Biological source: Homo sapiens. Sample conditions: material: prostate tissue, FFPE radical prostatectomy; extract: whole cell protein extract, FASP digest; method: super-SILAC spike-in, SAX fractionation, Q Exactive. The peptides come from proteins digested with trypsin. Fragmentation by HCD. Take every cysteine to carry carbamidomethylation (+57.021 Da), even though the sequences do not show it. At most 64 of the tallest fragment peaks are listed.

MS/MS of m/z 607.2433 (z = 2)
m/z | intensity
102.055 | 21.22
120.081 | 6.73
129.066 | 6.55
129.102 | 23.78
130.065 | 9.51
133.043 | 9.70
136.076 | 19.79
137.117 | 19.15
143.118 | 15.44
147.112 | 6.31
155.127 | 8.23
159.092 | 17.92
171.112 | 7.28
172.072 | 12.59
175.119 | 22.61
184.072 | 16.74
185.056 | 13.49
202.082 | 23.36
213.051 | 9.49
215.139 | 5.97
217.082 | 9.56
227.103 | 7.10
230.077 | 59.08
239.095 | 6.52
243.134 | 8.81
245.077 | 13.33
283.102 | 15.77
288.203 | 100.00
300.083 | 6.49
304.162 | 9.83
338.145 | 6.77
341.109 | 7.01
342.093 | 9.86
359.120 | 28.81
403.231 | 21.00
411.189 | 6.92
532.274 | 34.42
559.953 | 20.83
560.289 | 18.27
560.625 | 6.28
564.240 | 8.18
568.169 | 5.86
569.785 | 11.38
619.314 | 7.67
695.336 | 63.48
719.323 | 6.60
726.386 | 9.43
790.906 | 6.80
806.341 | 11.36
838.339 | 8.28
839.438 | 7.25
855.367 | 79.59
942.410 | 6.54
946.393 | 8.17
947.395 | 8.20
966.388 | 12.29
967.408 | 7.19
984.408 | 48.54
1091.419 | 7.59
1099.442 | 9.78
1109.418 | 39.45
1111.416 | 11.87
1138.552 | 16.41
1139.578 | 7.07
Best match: NDQ[Deamidated]CYEDIR
Estimated confidence: 99%
PTMs: deamidation on Q3
Elemental formula: C48H72N14O21S
Error: +0.3 ppm
Explained intensity: 56%
Cleavages seen: 8 of 8
Protein match: Coronin-1B (CORO1B, Q9BR76)
Measured neutral mass: 1212.472 Da
Order not shown by the fragments: none
Fragment ions: E immonium (102.055) | C(cam) immonium (133.043) | Y immonium (136.076) | y1 (175.119) | a2 (202.082) | b2-NH3 (213.051) | internal-DQ[Deamidated]-CO (217.082) | b2 (230.077) | internal-DQ[Deamidated] (245.077) | y2 (288.203) | b3-H2O (341.109) | b3-NH3 (342.093) | b3 (359.120) | y3 (403.231) | y4 (532.274) | internal-DQ[Deamidated]CY (568.169) | y5 (695.336) | y6-NH3 (838.339) | y6 (855.367) | y7 (984.408) | y8 (1099.442)